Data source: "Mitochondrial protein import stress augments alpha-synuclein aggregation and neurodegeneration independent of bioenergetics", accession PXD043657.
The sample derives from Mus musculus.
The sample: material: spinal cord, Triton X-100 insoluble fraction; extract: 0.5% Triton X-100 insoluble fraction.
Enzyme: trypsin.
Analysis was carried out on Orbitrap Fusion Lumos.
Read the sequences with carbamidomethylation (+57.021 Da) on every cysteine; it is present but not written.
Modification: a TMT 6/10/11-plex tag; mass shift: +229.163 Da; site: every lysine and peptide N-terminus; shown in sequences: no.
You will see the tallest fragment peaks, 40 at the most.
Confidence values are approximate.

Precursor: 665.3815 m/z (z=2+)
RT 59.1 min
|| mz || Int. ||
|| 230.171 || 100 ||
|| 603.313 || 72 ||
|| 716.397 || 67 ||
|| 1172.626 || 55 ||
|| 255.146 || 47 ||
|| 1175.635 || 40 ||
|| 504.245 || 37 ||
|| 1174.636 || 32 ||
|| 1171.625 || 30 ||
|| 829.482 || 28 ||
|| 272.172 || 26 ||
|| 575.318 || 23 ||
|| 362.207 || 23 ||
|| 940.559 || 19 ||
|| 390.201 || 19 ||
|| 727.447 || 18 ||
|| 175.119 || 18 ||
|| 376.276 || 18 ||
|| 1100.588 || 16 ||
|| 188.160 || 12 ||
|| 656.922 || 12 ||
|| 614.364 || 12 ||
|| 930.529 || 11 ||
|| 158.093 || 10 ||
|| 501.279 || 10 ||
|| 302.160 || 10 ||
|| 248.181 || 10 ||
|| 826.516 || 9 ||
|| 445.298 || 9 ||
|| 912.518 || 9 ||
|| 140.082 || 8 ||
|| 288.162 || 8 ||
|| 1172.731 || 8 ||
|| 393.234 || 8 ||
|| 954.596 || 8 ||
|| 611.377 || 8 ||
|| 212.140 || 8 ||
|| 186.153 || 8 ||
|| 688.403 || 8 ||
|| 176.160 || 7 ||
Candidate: CNVIITQPR - 99%
PTMs: only the fixed ones
Molecular formula: C54[13C]4H101N16[15N]O16S
Error: +3.5 ppm
Intensity explained: 64%
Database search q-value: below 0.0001
Order not fixed by the main ion series: none
Labelled peaks: {"y1-NH3": 158.093, "y1": 175.119, "tag ion": 230.171, "y2-NH3": 255.146, "y2": 272.172, "a1": 362.207, "b1": 390.201, "y4": 501.279, "b2": 504.245, "a3": 575.318, "b3": 603.313, "y5": 614.364, "a4": 688.403, "b4": 716.397, "y6": 727.447, "y7": 826.516, "b5": 829.482, "b6-H2O": 912.518, "b6": 930.529, "y8": 940.559}